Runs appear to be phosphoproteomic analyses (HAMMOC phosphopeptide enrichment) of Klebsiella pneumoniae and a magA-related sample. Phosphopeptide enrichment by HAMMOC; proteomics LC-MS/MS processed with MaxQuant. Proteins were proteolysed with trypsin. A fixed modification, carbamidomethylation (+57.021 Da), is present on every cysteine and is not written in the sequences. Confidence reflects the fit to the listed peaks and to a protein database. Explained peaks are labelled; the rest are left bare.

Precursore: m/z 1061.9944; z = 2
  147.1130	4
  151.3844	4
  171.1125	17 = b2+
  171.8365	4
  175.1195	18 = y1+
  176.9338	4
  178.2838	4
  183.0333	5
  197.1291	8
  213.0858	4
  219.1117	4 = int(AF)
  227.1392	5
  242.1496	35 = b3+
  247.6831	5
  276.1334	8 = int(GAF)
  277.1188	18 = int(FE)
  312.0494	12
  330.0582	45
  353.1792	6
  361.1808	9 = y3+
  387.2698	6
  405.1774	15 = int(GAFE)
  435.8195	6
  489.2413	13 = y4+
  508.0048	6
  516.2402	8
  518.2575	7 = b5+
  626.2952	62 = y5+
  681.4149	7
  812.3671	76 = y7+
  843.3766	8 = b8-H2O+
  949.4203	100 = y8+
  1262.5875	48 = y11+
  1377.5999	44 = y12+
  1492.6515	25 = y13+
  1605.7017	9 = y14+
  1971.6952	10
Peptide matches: {"IGAFEIDDAELHGEHQGER": "near certain"}
Calculated mass: 2121.9716 Da; Share of listed intensity explained: 77%; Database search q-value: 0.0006; Neutral mass: 2121.974 Da; Order taken from the database: I1-G2, F4-E5, A9-L11, G13-E14, G17-E18